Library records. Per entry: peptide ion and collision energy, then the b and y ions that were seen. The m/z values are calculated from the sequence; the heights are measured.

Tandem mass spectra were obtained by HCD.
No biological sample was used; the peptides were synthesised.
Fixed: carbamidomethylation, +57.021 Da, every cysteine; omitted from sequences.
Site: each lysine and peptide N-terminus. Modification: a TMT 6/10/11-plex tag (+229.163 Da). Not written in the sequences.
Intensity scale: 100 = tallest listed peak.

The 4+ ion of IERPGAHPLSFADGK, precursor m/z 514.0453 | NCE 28
217.15=2(y(2)++) 274.67=5(y(3)++)
310.18=2(y(4)++) 314.70=2(b(3)++)
330.86=3(b(7)+++) 363.21=4(b(8)+++)
376.28=12(y(1)) 383.72=3(y(5)++)
400.91=12(b(9)+++) 427.23=2(y(6)++)
429.92=40(b(10)+++) 433.30=61(y(2))
472.30=1(b(2)) 478.94=11(b(11)+++)
495.79=100(b(7)++) 502.62=13(b(12)+++)
532.30=6(y(8)++) 540.96=26(b(13)+++)
544.31=6(b(8)++) 548.32=80(y(3))
559.97=2(b(14)+++) 600.86=28(b(9)++)
619.36=37(y(4)) 644.37=39(b(10)++)
717.91=27(b(11)++) 753.42=9(b(12)++)
766.43=8(y(5)) 853.46=16(y(6))
990.57=1(b(7))

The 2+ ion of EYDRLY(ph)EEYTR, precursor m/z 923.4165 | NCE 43
175.12=100(y(1)) 276.17=26(y(2))
359.21=62(b(1)) 439.23=43(y(3))
453.75=3(b(5)++) 522.28=19(b(2))
568.27=27(y(4)) 575.26=3(b(6)++)
605.27=11(y(8)++) 637.30=64(b(3))
639.78=6(b(7)++) 697.32=8(y(5))
704.31=11(b(8)++) 744.31=5(y(10)++)
785.84=2(b(9)++) 793.40=9(b(4))
940.34=5(y(6)) 1053.43=9(y(7))

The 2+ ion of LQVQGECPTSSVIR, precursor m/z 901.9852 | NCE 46
175.12=65(y(1)) 288.20=10(y(2))
343.25=95(b(1)) 387.27=6(y(3))
471.31=100(b(2)) 474.30=7(y(4))
561.34=7(y(5)) 570.38=28(b(3))
662.38=2(y(6)) 698.44=19(b(4))
755.46=14(b(5)) 759.44=8(y(7))
884.50=17(b(6)) 919.47=5(y(8))
1044.53=4(b(7)) 1105.53=3(y(10))
1233.59=1(y(11))

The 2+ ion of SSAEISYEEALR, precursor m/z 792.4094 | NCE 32
175.12=100(y(1)) 288.20=9(y(2))
317.20=42(b(1)) 359.24=65(y(3))
404.23=27(b(2)) 488.28=57(y(4))
604.31=94(b(4)) 617.33=8(y(5))
717.40=70(b(5)) 780.39=16(y(6))
804.43=59(b(6)) 867.42=42(y(7))
967.49=26(b(7)) 980.50=46(y(8))
1096.54=55(b(8)) 1109.55=23(y(9))
1180.58=25(y(10)) 1225.58=55(b(9))
1267.62=48(y(11)) 1296.62=44(b(10))
1409.70=27(b(11))

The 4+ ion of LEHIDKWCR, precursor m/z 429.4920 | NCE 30
175.12=8(y(1)) 305.18=36(b(3)++)
335.15=3(y(2)) 343.25=14(b(1))
361.72=2(b(4)++) 369.54=1(y(6)+++)
398.91=5(b(6)+++) 415.22=11(y(7)+++)
419.24=11(b(5)++) 439.75=37(y(4)++)
458.24=1(y(8)+++) 460.94=2(b(7)+++)
472.30=74(b(2)) 497.26=100(y(5)++)
514.28=3(b(8)+++) 521.23=5(y(3))
553.80=70(y(6)++) 597.87=1(b(6)++)
609.36=32(b(3)) 622.33=5(y(7)++)
686.85=2(y(8)++)